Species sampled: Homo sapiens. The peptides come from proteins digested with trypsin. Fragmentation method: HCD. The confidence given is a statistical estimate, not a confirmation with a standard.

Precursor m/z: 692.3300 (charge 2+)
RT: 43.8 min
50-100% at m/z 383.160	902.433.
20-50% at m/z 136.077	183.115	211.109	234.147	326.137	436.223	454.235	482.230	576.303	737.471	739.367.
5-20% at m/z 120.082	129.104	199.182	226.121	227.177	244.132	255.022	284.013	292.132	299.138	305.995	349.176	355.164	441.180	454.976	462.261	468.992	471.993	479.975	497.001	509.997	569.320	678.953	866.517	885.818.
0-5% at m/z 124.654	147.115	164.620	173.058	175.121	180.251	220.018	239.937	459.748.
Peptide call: [Gln->pyro-Glu]-QVDGVYYNLDSK
Certainty: almost certain
Alternative assignments: none in contention
Theoretical neutral mass: 1382.6354 Da
Mass error: +7.2 ppm
Explained intensity: 66%
Bonds covered: 10 of 11
Protein match: Josephin-2 (JOSD2, Q8TAC2)
Protein's organism: Homo sapiens
Precursor neutral mass: 1382.645 Da
Order not shown by the fragments: Q1-V2
Fragment ions:
y1: 147.12
y2: 234.15
y3: 349.18
y4: 462.26
y5: 576.30
y6: 739.37
y7: 902.43
b2: 211.11
b3: 326.14
b4: 383.16
b5: 482.23
y1-H2O: 129.10
a2: 183.12
a4: 355.16
a5: 454.24
int DG: 173.06
int YYN: 441.18
Y immonium: 136.08